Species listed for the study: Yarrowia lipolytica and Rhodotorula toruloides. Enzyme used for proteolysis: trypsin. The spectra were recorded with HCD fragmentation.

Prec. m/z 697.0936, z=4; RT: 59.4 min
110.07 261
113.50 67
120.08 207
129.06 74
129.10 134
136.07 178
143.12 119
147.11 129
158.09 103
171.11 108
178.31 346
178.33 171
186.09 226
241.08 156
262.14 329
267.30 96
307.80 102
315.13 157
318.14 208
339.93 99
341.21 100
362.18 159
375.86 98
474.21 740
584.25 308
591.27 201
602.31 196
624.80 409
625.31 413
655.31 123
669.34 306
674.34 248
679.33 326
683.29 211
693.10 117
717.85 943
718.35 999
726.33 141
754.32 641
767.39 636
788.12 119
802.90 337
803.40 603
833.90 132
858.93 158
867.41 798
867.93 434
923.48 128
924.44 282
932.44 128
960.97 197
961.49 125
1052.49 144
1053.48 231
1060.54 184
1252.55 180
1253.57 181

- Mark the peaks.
  718.35 (y13^2+ iso1); 717.85 (y13^2+); 867.41 (b7); 474.21 (y4); 754.32 (b6); 767.39 (y14^2+); 803.40 (y15^2+ iso1); 625.31 (y11^2+ iso1); 624.80 (y11^2+); 802.90 (y15^2+); 262.14 (y2); 924.44 (b8); 110.07 (H immonium); 674.34 (y12^2+); 186.09 (GQ internal); 683.29 (b5); 120.08 (F immonium); 591.27 (b10^2+); 602.31 (y5); 1060.54 (y9); 315.13 (GQE internal); 1052.49 (b9); 726.33 (a6); 129.10 (y1-18); 147.11 (y1); 923.48 (y8); 143.12 (IG-28 internal); 171.11 (IG internal); 158.09 (GQ-28 internal)

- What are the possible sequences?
  GFC(+125.05)HLAIGQEAVSVGMHHAIKPDDK
Certainty: very strong
Other contenders: none in contention

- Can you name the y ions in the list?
  y1, y2, y4, y5, y8, y9, y11, y12, y13, y14 and y15.